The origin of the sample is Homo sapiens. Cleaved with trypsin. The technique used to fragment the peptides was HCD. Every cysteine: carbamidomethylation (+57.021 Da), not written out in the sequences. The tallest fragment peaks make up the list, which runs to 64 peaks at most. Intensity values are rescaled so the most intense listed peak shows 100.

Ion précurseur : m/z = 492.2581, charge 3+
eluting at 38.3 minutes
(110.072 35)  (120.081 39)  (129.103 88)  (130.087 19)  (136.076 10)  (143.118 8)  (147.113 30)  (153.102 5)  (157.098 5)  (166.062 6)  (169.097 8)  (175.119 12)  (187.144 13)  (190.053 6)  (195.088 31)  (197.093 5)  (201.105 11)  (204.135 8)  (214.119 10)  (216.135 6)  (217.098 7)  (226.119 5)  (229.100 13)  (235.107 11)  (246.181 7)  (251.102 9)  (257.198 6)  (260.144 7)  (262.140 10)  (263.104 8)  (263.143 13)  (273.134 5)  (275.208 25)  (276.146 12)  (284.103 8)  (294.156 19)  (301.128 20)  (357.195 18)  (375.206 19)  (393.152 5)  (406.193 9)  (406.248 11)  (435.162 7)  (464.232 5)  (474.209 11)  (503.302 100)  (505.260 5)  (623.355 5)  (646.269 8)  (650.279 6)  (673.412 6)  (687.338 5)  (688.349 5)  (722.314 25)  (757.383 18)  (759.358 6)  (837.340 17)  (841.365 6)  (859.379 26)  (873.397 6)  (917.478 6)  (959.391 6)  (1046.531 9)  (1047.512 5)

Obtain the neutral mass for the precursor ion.
Applying (m/z − 1.00728) × 3 yields 1473.752 Da.

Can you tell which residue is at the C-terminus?
K, that is, lysine.

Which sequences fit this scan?
VNSKEEN[Deamidated]GIPMKK
Probability correct: 0.99
Competing matches: none

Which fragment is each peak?
147.113,y1+
275.208,y2+
406.248,y3+
503.302,y4+
673.412,y6+
917.478,y8+
688.349,y12++
214.119,b2+
687.338,b6+
859.379,b8+
129.103,y1-H2O+
130.087,y1-NH3+
257.198,y2-H2O+
197.093,b2-NH3+
841.365,b8-H2O+
357.195,PMK internal

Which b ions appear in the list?
b2, b6 and b8.